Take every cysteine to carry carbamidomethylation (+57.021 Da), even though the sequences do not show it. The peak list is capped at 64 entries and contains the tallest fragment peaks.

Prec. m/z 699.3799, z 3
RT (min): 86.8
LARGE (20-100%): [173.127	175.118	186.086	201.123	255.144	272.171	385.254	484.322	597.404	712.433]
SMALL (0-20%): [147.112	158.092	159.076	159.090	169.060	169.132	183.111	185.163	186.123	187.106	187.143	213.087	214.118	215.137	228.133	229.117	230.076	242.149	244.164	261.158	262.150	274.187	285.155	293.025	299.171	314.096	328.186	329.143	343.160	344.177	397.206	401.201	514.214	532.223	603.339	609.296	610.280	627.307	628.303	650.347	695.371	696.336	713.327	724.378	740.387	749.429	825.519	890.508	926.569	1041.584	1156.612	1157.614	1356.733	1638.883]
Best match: GQVNDLLSLDDTIDLVIPR (99%)
Theoretical neutral mass: 2095.1161 Da
Mass error: +0.8 ppm
Explained intensity: 81%
Bonds covered: 14 of 18
From protein: Delta-1-pyrroline-5-carboxylate synthase (P5CS, B7GBH2)
Observed mass: 2095.118 Da
Order not fixed by the main ion series: G1-Q2, N4-L6, S8-L9
Annotated peaks: a2 158.092; b2-17 169.060; internal LS-28 173.127; y1 175.118; internal LS-18 183.111; b2 186.086; internal VN-28 186.123; internal TI-28 187.143; internal LS 201.123; internal VN 214.118; internal TI 215.137; internal QV 228.133; internal DL 229.117; internal ND 230.076; y2-17 255.144; y2 272.171; b3 285.155; internal DLV 328.186; internal VND 329.143; internal NDL 343.160; y3 385.254; y4 484.322; y5 597.404; b6-18 609.296; b6-17 610.280; b6 627.307; y6 712.433; b7 740.387; y7 825.519; y8 926.569; y9 1041.584; y10 1156.612; y10 M+1 1157.614; y12 1356.733

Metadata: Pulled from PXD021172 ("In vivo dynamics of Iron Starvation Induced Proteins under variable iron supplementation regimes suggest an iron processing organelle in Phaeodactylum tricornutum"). Species: Phaeodactylum tricornutum. The study follows the in vivo localisation of fluorescently tagged iron starvation induced proteins in the diatom Phaeodactylum tricornutum under different iron sources and iron status. A global proteomic analysis compared iron-deficient cells with iron-deficient cells exposed to the siderophore-analogue gallium-desferrichrome (Ga(III)-DFCH) to identify cellular responses to siderophores. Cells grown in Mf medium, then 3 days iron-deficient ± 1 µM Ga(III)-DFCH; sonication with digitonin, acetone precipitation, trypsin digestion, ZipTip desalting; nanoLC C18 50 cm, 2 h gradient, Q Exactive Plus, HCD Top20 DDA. Conditions of this sample: material: cells. Proteolytic enzyme: trypsin. MS used: Q Exactive Plus.